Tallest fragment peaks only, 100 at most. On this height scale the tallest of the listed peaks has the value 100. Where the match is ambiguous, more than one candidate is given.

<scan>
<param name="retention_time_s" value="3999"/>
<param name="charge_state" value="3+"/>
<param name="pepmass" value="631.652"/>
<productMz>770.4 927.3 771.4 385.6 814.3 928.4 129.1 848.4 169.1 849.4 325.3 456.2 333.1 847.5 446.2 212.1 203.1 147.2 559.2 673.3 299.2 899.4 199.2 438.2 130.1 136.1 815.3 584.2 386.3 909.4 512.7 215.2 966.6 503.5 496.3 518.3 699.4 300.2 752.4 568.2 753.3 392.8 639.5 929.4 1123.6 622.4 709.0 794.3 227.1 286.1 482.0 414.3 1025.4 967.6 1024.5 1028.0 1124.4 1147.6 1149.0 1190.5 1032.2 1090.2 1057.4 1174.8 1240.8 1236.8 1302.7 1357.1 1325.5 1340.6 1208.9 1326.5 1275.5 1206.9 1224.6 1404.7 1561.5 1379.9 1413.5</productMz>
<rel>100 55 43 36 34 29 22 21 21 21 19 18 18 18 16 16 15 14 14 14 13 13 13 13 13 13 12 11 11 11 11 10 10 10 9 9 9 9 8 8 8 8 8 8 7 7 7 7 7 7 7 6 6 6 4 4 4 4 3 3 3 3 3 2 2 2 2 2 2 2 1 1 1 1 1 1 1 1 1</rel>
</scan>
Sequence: TEAEHMDLPVPNLIGEK, probability 99%
Modified residues: none; Monoisotopic mass: 1891.9350 Da; Matched intensity: 53%; From protein: Starch-binding domain-containing protein 1 (XELAEV_18005855mg, A0A974E027); Protein's organism: Xenopus laevis
Marked peaks: {"y1+": 147.2, "y3+": 333.1, "y4+": 446.2, "y5+": 559.2, "y6+": 673.3, "y7+": 770.4, "y7++": 385.6, "y9+": 966.6, "b5+": 568.2, "b7+": 814.3, "b8+": 927.3, "b9+": 1024.5, "b9++": 512.7, "b10+": 1123.6, "y1-H2O+": 129.1, "y7-H2O+": 752.4, "b8-H2O+": 909.4, "a2+": 203.1, "y7+ isotope": 771.4, "b7+ isotope": 815.3, "b8+ isotope": 928.4, "y9+ isotope": 967.6}

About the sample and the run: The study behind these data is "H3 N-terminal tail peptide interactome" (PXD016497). The sample comes from Xenopus laevis. Sample details: material: egg extract; extract: biotinylated H3.3 N-terminal tail peptide pull-down, streptavidin beads. Digestion protease: trypsin. How were the spectra acquired? On Orbitrap Fusion, using HCD. Low-resolution MS/MS; allow 0.5 m/z on fragment masses.